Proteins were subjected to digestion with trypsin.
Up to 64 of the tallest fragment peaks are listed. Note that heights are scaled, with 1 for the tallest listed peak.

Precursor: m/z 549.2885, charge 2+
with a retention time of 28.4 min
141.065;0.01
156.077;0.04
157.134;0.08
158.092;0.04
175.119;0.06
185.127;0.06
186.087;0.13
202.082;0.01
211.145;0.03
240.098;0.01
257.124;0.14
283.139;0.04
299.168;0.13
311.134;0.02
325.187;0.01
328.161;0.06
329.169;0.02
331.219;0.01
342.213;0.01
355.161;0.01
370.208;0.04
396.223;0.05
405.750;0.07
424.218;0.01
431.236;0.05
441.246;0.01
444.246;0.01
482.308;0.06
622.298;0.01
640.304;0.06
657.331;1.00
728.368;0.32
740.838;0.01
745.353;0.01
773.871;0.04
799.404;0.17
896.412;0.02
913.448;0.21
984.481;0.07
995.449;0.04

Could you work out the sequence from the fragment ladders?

Neutral mass 1096.562 Da (precursor m/z 549.2885, 2+).

Reading the y ions from the C-terminus, with water plus a proton (19.018) as the start:
y1 175.119: +156.101 = R
y3 431.236: +256.117 = maybe Q + Q
y5 657.331: +226.095 = a gap that could be E + P
y6 728.368: +71.037 = A
y7 799.404: +71.036 = A
y8 913.448: +114.044 = N
y9 984.481: +71.033 = A
Delta mass, final y ion to intact peptide (MH+): 113.09 = L/I

The b ions, taken from the N-terminus, build up from a proton (1.007):
b2 185.127: +184.120 = a gap that could be A + L/I
b3 299.168: +114.041 = N
b4 370.208: +71.040 = A
b5 441.246: +71.038 = A

Together the steps give LANAA{226.095}{256.117}R, with each open stretch written as its mass. L is written for L/I.

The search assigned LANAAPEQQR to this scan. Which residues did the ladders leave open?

Gap 226.095 -> PE (226.095)
Gap 256.117 -> QQ (256.117)
Total: 1096.563 Da calculated, 1096.562 Da from the precursor.

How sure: 0.99
Ions assigned:
157.134  a2
158.092  y1-NH3
175.119  y1
185.127  b2
186.087  int. AN
257.124  int. QQ
299.168  b3
328.161  int. ANAA
329.169  y5^2
342.213  a4
355.161  int. PEQ
370.208  b4
424.218  b5-NH3
431.236  y3
441.246  b5
640.304  y5-NH3
657.331  y5
728.368  y6
799.404  y7
913.448  y8
984.481  y9